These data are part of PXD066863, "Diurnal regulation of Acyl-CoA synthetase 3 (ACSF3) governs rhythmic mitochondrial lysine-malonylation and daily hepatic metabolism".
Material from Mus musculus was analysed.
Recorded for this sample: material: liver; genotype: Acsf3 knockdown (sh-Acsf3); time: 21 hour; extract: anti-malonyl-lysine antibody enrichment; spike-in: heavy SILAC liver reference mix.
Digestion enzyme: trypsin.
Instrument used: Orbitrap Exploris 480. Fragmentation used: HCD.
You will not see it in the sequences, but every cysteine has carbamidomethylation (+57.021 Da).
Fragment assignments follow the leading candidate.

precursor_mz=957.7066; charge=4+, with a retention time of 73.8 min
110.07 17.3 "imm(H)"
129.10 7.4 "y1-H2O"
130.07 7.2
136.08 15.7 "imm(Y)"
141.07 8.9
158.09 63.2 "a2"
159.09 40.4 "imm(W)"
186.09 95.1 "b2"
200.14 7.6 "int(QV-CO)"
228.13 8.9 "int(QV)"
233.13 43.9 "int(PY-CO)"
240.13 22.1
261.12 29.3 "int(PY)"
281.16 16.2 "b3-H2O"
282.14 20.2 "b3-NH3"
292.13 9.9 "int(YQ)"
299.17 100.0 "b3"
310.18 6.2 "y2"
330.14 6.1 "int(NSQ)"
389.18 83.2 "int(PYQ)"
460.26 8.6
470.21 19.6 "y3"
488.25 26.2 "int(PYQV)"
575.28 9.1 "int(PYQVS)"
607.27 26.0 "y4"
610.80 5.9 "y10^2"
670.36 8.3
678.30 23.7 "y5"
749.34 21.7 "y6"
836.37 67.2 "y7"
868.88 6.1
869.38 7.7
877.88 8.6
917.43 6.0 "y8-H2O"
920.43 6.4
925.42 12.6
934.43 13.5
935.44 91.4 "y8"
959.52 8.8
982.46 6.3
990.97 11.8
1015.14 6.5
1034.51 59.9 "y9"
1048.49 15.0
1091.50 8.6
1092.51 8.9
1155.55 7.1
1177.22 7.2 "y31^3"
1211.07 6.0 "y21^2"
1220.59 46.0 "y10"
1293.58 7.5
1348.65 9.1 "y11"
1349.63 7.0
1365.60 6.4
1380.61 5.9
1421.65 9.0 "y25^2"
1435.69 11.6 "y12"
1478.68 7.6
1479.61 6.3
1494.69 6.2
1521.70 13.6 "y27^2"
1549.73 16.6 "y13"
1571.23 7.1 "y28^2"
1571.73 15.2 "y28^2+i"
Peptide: NALPYQVSLNSGYHFCGGSLINSQWVVSAAHCYK
P(correct): 0.99
Mods: only the fixed ones
Intensity explained: 82%
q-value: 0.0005
From protein: trypsin (Prss3b, Q9CPN9)
Protein positions: 34-67
Organism: Mus musculus
Order not fixed by the main ion series: N1-A2, P4-Q6, S8-L9, N10-Y13, H14-I21, Y33-K34